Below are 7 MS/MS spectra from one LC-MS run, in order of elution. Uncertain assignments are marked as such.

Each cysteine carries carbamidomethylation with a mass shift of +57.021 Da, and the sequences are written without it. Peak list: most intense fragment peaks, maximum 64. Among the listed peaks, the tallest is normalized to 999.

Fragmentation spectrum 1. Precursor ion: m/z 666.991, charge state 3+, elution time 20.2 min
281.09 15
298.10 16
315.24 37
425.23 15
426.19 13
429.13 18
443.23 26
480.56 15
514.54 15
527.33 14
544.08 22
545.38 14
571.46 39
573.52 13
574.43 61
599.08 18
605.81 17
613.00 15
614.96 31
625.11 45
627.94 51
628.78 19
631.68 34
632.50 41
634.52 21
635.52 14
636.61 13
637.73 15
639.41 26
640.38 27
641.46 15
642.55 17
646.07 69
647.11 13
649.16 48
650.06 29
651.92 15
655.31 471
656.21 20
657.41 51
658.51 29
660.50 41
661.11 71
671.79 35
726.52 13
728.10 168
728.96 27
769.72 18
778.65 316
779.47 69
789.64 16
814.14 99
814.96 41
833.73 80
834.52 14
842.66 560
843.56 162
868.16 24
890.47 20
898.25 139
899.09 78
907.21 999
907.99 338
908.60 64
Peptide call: GQEGATISINHTENNGEVK selected as M+1 0.98
Modifications: none; Backbone bonds with an ion: 9 of 18; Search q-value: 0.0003
What each peak is:
281.09 15 none
298.10 16 none
315.24 37 b3
425.23 15 none
426.19 13 none
429.13 18 none
443.23 26 b5
480.56 15 none
514.54 15 none
527.33 14 none
544.08 22 none
545.38 14 none
571.46 39 y10^2
573.52 13 none
574.43 61 none
599.08 18 none
605.81 17 none
613.00 15 none
614.96 31 none
625.11 45 none
627.94 51 y11^2
628.78 19 none
631.68 34 none
632.50 41 none
634.52 21 none
635.52 14 none
636.61 13 none
637.73 15 none
639.41 26 b7-H2O
640.38 27 b7-NH3
641.46 15 none
642.55 17 none
646.07 69 none
647.11 13 none
649.16 48 none
650.06 29 none
651.92 15 none
655.31 471 none
656.21 20 none
657.41 51 b7
658.51 29 b7 isotope
660.50 41 y6
661.11 71 none
671.79 35 none
726.52 13 none
728.10 168 y13^2
728.96 27 none
769.72 18 none
778.65 316 y14^2
779.47 69 none
789.64 16 none
814.14 99 y15^2
814.96 41 none
833.73 80 y16-H2O^2
834.52 14 none
842.66 560 y16^2
843.56 162 none
868.16 24 none
890.47 20 none
898.25 139 y17-H2O^2
899.09 78 none
907.21 999 y17^2
907.99 338 none
908.60 64 none

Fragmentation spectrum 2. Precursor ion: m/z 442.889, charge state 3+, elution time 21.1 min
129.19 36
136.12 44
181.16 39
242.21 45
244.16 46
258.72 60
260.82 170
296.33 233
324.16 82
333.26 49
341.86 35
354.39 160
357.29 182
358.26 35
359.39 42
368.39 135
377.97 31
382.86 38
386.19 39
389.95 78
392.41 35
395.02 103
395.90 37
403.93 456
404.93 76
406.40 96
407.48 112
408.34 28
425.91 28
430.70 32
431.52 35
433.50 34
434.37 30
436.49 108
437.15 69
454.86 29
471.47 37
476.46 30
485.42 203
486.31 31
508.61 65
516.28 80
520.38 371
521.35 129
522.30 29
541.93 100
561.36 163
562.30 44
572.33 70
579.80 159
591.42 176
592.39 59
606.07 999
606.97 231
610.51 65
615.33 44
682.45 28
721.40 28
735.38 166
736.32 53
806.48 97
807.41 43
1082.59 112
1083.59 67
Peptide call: KQ(deam)EEGYAYIKP 0.65; else KQEEGYAYIKP selected as M+1 0.05
What each peak is (top candidate):
129.19 36 none
136.12 44 Imm-Y
181.16 39 none
242.21 45 none
244.16 46 y2
258.72 60 b4^2
260.82 170 y4^2
296.33 233 y5^2
324.16 82 none
333.26 49 none
341.86 35 none
354.39 160 none
357.29 182 y3
358.26 35 y3 isotope
359.39 42 none
368.39 135 none
377.97 31 y6^2
382.86 38 none
386.19 39 none
389.95 78 none
392.41 35 none
395.02 103 none
395.90 37 none
403.93 456 b7^2
404.93 76 none
406.40 96 y7^2
407.48 112 none
408.34 28 none
425.91 28 none
430.70 32 none
431.52 35 none
433.50 34 none
434.37 30 none
436.49 108 none
437.15 69 none
454.86 29 none
471.47 37 none
476.46 30 none
485.42 203 none
486.31 31 none
508.61 65 none
516.28 80 b4
520.38 371 y4
521.35 129 y4 isotope
522.30 29 none
541.93 100 none
561.36 163 none
562.30 44 none
572.33 70 none
579.80 159 none
591.42 176 y5
592.39 59 y5 isotope
606.07 999 b10^2
606.97 231 none
610.51 65 none
615.33 44 none
682.45 28 none
721.40 28 none
735.38 166 none
736.32 53 none
806.48 97 none
807.41 43 none
1082.59 112 none
1083.59 67 none

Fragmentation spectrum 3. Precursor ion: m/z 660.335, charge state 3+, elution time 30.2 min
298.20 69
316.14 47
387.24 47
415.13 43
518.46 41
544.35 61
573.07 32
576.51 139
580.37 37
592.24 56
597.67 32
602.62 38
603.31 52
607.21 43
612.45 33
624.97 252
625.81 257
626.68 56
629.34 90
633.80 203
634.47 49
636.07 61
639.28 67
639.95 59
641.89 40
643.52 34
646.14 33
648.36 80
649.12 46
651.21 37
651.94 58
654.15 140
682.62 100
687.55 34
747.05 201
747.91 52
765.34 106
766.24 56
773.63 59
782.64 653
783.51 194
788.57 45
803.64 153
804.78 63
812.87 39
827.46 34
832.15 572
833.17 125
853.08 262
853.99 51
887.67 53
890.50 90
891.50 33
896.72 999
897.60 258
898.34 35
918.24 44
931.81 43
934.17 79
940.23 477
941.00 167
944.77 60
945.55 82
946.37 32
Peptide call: VSEVAELVGYQDVAHFSK selected as M+1 0.99
Modifications: none; Backbone bonds with an ion: 9 of 17; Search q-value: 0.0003
What each peak is:
298.20 69 none
316.14 47 b3
387.24 47 none
415.13 43 b4
518.46 41 none
544.35 61 none
573.07 32 none
576.51 139 y10^2
580.37 37 none
592.24 56 none
597.67 32 none
602.62 38 none
603.31 52 none
607.21 43 none
612.45 33 none
624.97 252 none
625.81 257 y11^2
626.68 56 none
629.34 90 none
633.80 203 none
634.47 49 none
636.07 61 none
639.28 67 none
639.95 59 none
641.89 40 none
643.52 34 none
646.14 33 none
648.36 80 none
649.12 46 none
651.21 37 none
651.94 58 none
654.15 140 prec-H2O^3
682.62 100 y12^2
687.55 34 none
747.05 201 y13^2
747.91 52 none
765.34 106 none
766.24 56 none
773.63 59 none
782.64 653 y14^2
783.51 194 none
788.57 45 none
803.64 153 y7
804.78 63 y7 isotope
812.87 39 none
827.46 34 b8
832.15 572 y15^2
833.17 125 none
853.08 262 none
853.99 51 none
887.67 53 none
890.50 90 none
891.50 33 none
896.72 999 y16^2
897.60 258 none
898.34 35 none
918.24 44 none
931.81 43 none
934.17 79 none
940.23 477 y17^2
941.00 167 none
944.77 60 none
945.55 82 none
946.37 32 none

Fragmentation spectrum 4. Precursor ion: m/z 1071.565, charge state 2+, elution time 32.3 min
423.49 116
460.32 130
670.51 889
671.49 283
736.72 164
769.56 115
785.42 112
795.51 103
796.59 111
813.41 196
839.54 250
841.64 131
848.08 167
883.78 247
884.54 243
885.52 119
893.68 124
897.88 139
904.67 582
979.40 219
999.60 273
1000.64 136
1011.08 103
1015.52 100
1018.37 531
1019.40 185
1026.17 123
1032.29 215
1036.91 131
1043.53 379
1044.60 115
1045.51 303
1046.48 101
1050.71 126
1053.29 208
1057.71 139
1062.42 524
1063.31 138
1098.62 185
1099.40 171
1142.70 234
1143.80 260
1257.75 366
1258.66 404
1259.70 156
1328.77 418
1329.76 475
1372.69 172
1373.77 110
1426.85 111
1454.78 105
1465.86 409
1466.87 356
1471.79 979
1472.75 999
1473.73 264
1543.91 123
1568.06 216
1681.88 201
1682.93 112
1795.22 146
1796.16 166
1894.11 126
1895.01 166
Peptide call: FWLQTHADVCNVPIIVTK selected as M+1 0.99
Modifications: only the fixed ones; Backbone bonds with an ion: 12 of 17; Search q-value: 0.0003
What each peak is:
423.49 116 none
460.32 130 y4
670.51 889 y6
671.49 283 y6 isotope
736.72 164 none
769.56 115 y7
785.42 112 none
795.51 103 b6-H2O
796.59 111 b6-NH3
813.41 196 b6
839.54 250 none
841.64 131 b14^2
848.08 167 y15^2
883.78 247 y8
884.54 243 b7
885.52 119 b7 isotope
893.68 124 none
897.88 139 none
904.67 582 y16^2
979.40 219 none
999.60 273 b8
1000.64 136 b8 isotope
1011.08 103 none
1015.52 100 none
1018.37 531 none
1019.40 185 none
1026.17 123 none
1032.29 215 none
1036.91 131 none
1043.53 379 y9
1044.60 115 y9 isotope
1045.51 303 none
1046.48 101 none
1050.71 126 none
1053.29 208 none
1057.71 139 none
1062.42 524 prec-H2O^2
1063.31 138 none
1098.62 185 b9
1099.40 171 none
1142.70 234 y10
1143.80 260 none
1257.75 366 y11
1258.66 404 b10
1259.70 156 b10 isotope
1328.77 418 y12
1329.76 475 none
1372.69 172 b11
1373.77 110 b11 isotope
1426.85 111 none
1454.78 105 b12-NH3
1465.86 409 y13
1466.87 356 y13 isotope
1471.79 979 b12
1472.75 999 b12 isotope
1473.73 264 none
1543.91 123 none
1568.06 216 none
1681.88 201 b14
1682.93 112 b14 isotope
1795.22 146 none
1796.16 166 none
1894.11 126 b16
1895.01 166 b16 isotope

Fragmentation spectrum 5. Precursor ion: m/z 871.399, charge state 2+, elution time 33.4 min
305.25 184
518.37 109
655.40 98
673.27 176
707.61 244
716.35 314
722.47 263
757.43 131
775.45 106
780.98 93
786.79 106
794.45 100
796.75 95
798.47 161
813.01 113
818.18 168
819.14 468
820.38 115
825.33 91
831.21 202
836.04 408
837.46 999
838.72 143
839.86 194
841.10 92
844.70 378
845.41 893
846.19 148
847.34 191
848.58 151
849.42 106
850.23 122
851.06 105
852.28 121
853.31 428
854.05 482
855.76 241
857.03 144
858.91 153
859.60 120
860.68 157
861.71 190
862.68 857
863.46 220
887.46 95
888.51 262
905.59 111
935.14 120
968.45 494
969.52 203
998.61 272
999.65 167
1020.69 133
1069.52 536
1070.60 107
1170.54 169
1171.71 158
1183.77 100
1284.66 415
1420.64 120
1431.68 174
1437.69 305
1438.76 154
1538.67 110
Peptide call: FYFNTTMN(deam)GFNVTGK 0.99
Modifications: deamidation on N8; Backbone bonds with an ion: 10 of 14; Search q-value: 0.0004
What each peak is:
305.25 184 y3
518.37 109 y5
655.40 98 b5-H2O
673.27 176 b5
707.61 244 none
716.35 314 y13^2
722.47 263 y7
757.43 131 b6-NH3
775.45 106 none
780.98 93 none
786.79 106 none
794.45 100 none
796.75 95 none
798.47 161 none
813.01 113 none
818.18 168 none
819.14 468 none
820.38 115 none
825.33 91 none
831.21 202 none
836.04 408 none
837.46 999 y8
838.72 143 none
839.86 194 none
841.10 92 none
844.70 378 none
845.41 893 none
846.19 148 none
847.34 191 none
848.58 151 none
849.42 106 none
850.23 122 none
851.06 105 none
852.28 121 none
853.31 428 none
854.05 482 none
855.76 241 none
857.03 144 none
858.91 153 none
859.60 120 none
860.68 157 none
861.71 190 none
862.68 857 prec-H2O^2
863.46 220 none
887.46 95 b7-H2O
888.51 262 b7-NH3
905.59 111 b7
935.14 120 none
968.45 494 y9
969.52 203 y9 isotope
998.61 272 none
999.65 167 none
1020.69 133 none
1069.52 536 y10
1070.60 107 y10 isotope
1170.54 169 y11
1171.71 158 none
1183.77 100 none
1284.66 415 y12
1420.64 120 b12-NH3
1431.68 174 y13
1437.69 305 b12
1438.76 154 b12 isotope
1538.67 110 b13

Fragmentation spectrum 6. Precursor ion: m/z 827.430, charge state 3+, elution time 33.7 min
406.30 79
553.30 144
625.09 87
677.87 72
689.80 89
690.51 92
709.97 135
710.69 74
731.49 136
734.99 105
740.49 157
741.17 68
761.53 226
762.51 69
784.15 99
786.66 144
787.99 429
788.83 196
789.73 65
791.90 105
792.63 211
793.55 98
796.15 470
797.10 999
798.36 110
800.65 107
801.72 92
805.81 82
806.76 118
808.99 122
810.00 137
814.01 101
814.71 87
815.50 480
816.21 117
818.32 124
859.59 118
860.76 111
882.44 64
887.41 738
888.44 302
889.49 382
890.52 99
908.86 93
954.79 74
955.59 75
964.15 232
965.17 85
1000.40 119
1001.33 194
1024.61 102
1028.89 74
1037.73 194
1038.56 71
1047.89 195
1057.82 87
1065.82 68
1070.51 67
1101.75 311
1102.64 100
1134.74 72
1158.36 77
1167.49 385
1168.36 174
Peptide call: KIVYSGIQPSGTFTIGNYFGAMK selected as M+1 0.99
Modifications: none; Backbone bonds with an ion: 12 of 22; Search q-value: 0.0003; Species: Eubacterium limosum
What each peak is:
406.30 79 y4
553.30 144 y5
625.09 87 y11^2
677.87 72 none
689.80 89 b13^2
690.51 92 none
709.97 135 none
710.69 74 none
731.49 136 b14-H2O^2
734.99 105 none
740.49 157 b14^2
741.17 68 none
761.53 226 b7
762.51 69 b7 isotope
784.15 99 none
786.66 144 none
787.99 429 b15-H2O^2
788.83 196 none
789.73 65 none
791.90 105 none
792.63 211 none
793.55 98 none
796.15 470 y15^2
797.10 999 b15^2
798.36 110 none
800.65 107 none
801.72 92 none
805.81 82 none
806.76 118 none
808.99 122 none
810.00 137 none
814.01 101 none
814.71 87 none
815.50 480 none
816.21 117 none
818.32 124 none
859.59 118 none
860.76 111 none
882.44 64 b17^2
887.41 738 y8
888.44 302 y8 isotope
889.49 382 b8
890.52 99 b8 isotope
908.86 93 none
954.79 74 none
955.59 75 none
964.15 232 b18^2
965.17 85 none
1000.40 119 y9
1001.33 194 none
1024.61 102 none
1028.89 74 none
1037.73 194 b19^2
1038.56 71 none
1047.89 195 none
1057.82 87 none
1065.82 68 none
1070.51 67 y20^2
1101.75 311 b21^2
1102.64 100 none
1134.74 72 none
1158.36 77 none
1167.49 385 b22^2
1168.36 174 none

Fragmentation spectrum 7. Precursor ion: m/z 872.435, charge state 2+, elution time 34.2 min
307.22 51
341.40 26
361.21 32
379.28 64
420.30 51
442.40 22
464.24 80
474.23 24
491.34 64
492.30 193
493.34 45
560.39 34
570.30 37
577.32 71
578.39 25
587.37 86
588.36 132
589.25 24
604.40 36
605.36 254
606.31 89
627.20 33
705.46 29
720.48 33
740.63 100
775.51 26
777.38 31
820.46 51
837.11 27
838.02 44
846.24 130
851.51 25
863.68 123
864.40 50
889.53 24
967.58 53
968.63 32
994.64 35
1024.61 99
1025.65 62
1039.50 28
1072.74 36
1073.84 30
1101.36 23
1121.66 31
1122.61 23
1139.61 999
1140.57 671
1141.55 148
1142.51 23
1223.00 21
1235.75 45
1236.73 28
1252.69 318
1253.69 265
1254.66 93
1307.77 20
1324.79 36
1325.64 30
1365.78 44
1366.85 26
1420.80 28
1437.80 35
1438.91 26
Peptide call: YTNLIN(deam)GFDTLALCK 0.99
Modifications: deamidation on N6; Backbone bonds with an ion: 12 of 14; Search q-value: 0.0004; Species: Eubacterium limosum
What each peak is:
307.22 51 y2
341.40 26 none
361.21 32 b3-H2O
379.28 64 b3
420.30 51 y3
442.40 22 none
464.24 80 a4
474.23 24 none
491.34 64 y4
492.30 193 b4
493.34 45 b4 isotope
560.39 34 none
570.30 37 y10^2
577.32 71 a5
578.39 25 none
587.37 86 b5-H2O or y5-NH3
588.36 132 b5-NH3
589.25 24 b5-NH3 isotope
604.40 36 y5
605.36 254 b5
606.31 89 b5 isotope
627.20 33 none
705.46 29 y6
720.48 33 b6
740.63 100 y13^2
775.51 26 none
777.38 31 b7
820.46 51 y7
837.11 27 none
838.02 44 none
846.24 130 none
851.51 25 none
863.68 123 prec-H2O^2
864.40 50 none
889.53 24 none
967.58 53 y8
968.63 32 y8 isotope
994.64 35 none
1024.61 99 y9
1025.65 62 y9 isotope
1039.50 28 b9
1072.74 36 none
1073.84 30 none
1101.36 23 none
1121.66 31 y10-H2O
1122.61 23 none
1139.61 999 y10
1140.57 671 none
1141.55 148 none
1142.51 23 none
1223.00 21 none
1235.75 45 none
1236.73 28 none
1252.69 318 y11
1253.69 265 b11
1254.66 93 b11 isotope
1307.77 20 b12-NH3
1324.79 36 b12
1325.64 30 b12 isotope
1365.78 44 y12
1366.85 26 y12 isotope
1420.80 28 b13-NH3
1437.80 35 b13
1438.91 26 b13 isotope

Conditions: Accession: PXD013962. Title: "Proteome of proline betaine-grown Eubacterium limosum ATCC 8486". In terms of species, the sample is from Eubacterium limosum. Anaerobic cultures harvested at OD600 0.45; cryogrinding, RIPA and urea/thiourea lysis, TCA precipitation, trypsin digestion; 2D LC (high-pH C18, 8 fractions, then low-pH C18) on Orbitrap Fusion with CID/ETD ion-trap MS2. Experimental condition: strain: ATCC 8486; material: cells; medium: defined medium with 50 mM proline betaine; treatment: growth substrate proline betaine. The proteins were cleaved with trypsin. The instrument was Orbitrap Fusion. Fragment m/z values are accurate only to about 0.5.